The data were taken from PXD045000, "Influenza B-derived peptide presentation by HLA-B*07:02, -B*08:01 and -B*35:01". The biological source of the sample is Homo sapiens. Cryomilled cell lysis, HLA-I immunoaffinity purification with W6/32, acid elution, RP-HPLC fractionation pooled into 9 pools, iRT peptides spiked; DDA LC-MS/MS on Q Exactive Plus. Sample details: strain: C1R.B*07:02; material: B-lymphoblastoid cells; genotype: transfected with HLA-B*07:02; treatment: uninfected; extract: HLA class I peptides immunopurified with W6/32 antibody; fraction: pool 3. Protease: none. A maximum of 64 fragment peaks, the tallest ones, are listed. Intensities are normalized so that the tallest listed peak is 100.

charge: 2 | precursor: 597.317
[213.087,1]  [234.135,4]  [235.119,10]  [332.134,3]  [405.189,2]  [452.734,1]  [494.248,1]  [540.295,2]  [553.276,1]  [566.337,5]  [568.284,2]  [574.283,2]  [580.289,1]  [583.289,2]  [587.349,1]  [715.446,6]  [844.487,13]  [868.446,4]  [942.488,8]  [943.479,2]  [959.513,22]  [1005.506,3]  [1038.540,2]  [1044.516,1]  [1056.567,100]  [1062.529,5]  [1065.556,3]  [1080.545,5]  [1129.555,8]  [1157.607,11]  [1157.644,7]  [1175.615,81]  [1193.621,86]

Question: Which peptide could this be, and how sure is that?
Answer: HPDEKRLEGL (confidence 99%)

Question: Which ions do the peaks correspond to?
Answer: y5 587.349; y6 715.446; y7 844.487; y8 959.513; y9 1056.567; b2 235.119; b8 1005.506; b9 1062.529; y8-NH3 942.488; b3-H2O 332.134; b8-H2O(2+) 494.248; b9-H2O 1044.516; parent 1193.621; int. PD 213.087

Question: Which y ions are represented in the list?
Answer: y5, y6, y7, y8 and y9.